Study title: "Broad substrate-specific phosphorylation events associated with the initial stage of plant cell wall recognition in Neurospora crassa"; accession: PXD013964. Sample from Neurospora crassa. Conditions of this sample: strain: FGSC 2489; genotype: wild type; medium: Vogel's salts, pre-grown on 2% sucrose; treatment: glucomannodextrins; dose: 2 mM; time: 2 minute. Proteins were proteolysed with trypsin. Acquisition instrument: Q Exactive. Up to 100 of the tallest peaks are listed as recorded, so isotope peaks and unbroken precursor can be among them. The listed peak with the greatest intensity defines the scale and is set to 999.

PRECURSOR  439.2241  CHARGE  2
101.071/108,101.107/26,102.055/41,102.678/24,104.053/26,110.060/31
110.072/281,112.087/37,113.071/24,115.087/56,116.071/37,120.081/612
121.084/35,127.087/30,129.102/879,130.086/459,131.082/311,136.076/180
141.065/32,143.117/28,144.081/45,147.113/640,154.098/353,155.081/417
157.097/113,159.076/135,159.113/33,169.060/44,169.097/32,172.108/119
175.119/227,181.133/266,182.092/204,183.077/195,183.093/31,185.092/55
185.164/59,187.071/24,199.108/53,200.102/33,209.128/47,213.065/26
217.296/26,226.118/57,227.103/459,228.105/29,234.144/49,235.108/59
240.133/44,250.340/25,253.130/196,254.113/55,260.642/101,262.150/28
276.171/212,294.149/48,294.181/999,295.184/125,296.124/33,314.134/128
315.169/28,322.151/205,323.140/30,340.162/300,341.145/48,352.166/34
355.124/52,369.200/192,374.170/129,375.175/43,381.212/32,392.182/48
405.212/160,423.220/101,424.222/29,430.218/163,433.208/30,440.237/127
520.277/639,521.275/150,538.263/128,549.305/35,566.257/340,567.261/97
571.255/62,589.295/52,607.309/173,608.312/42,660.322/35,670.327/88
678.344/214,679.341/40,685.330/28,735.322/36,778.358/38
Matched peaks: 147.113 (y(1) +K); 294.181 (y(2) +F); 423.220 (y(3) +E); 520.277 (y(4) +P); 260.642 (y(4)²⁺); 607.309 (y(5) +S); 678.344 (y(6) +A); 200.102 (b(2) +QA); 129.102 (y(1)-H2O); 130.086 (y(1)-NH3); 276.171 (y(2)-H2O); 405.212 (y(3)-H2O); 589.295 (y(5)-H2O); 182.092 (b(2)-H2O); 183.077 (b(2)-NH3); 253.130 (b(3)-H2O); 254.113 (b(3)-NH3); 340.162 (b(4)-H2O); 341.145 (b(4)-NH3); 566.257 (b(6)-H2O); 101.071 (a(1)); 172.108 (a(2)); 430.218 (p-H2O²⁺); 131.082 (int. AS-CO); 141.065 (int. AS-H2O); 157.097 (int. SP-CO); 159.076 (int. AS); 185.092 (int. SP); 199.108 (int. PE-CO); 227.103 (int. PE); 296.124 (int. SPE-H2O); 314.134 (int. SPE); 374.170 (int. PEF); 101.107 (immonium K); 102.055 (immonium E); 120.081 (immonium F); 121.084 (immonium F 13C); 183.093 (b(2)-H2O 13C); 228.105 (int. PE 13C); 295.184 (y(2) 13C); 375.175 (int. PEF 13C); 424.222 (y(3) 13C); 567.261 (b(6)-H2O 13C); 608.312 (y(5) 13C); 679.341 (y(6) 13C)
Peptide call: QAASPEFK
Certainty: almost certain, 99%
Other contenders: none in contention
PTMs: none
Calculated monoisotopic mass: 876.4341 Da
Error: -0.6 ppm
Intensity explained: 69%
Cleavages seen: 6 of 7
From protein: Serine hydroxymethyltransferase, cytosolic (for, P34898)
Species: Neurospora crassa
Order not fixed by the main ion series: Q1-A2